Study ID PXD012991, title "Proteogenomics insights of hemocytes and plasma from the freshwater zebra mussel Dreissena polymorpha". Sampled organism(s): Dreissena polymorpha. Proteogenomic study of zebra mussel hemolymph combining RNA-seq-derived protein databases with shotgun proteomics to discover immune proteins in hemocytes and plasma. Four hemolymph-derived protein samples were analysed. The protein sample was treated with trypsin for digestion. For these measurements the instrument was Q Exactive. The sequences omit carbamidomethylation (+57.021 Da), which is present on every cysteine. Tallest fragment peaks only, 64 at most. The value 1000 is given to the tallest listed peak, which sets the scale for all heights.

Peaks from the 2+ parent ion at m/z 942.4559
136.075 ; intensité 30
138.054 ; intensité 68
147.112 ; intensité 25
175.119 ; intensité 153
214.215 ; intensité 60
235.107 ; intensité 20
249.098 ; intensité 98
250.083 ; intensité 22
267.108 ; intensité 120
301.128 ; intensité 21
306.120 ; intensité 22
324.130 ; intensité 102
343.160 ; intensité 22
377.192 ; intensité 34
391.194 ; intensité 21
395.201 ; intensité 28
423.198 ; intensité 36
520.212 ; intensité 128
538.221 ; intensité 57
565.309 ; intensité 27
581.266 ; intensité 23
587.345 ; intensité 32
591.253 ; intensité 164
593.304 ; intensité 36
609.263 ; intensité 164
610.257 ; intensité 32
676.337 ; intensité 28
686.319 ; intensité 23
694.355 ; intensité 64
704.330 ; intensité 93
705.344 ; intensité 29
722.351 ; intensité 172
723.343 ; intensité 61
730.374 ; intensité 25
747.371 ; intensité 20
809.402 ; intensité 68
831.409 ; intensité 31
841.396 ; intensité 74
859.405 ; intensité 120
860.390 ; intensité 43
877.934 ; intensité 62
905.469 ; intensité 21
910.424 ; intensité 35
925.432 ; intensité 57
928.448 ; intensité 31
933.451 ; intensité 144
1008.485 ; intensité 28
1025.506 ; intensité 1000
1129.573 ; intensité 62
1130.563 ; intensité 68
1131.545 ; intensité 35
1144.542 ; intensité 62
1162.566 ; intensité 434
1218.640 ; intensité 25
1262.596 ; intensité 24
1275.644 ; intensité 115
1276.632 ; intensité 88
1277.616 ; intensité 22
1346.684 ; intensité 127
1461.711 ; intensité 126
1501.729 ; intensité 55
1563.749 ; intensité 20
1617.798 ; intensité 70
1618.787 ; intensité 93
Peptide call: EHGVDAIHPGYGFLSER (confidence 0.99)
Mods: none
Molecular formula: C84H122N24O26
Calculated mass: 1882.8962 Da
Share of listed intensity explained: 77%
Species: Dreissena polymorpha
Annotated peaks: Y immonium at 136.075, y1 at 175.119, b2-H2O at 249.098, b2 at 267.108, b3-H2O at 306.120, b3 at 324.130, internal-GVDA at 343.160, y3 at 391.194, a4 at 395.201, b4 at 423.198, b5-H2O at 520.212, b5 at 538.221, a6 at 581.266, b6-H2O at 591.253, b6 at 609.263, a7 at 694.355, b7-H2O at 704.330, b7 at 722.351, y15^2 at 809.402, a8 at 831.409, b8-H2O at 841.396, b8 at 859.405, y16^2 at 877.934, y8 at 928.448, precursor-H2O^2 at 933.451, y9-NH3 at 1008.485, y9 at 1025.506, y10-H2O at 1144.542, y10 at 1162.566, y11 at 1275.644, y12 at 1346.684, y13 at 1461.711, y15 at 1617.798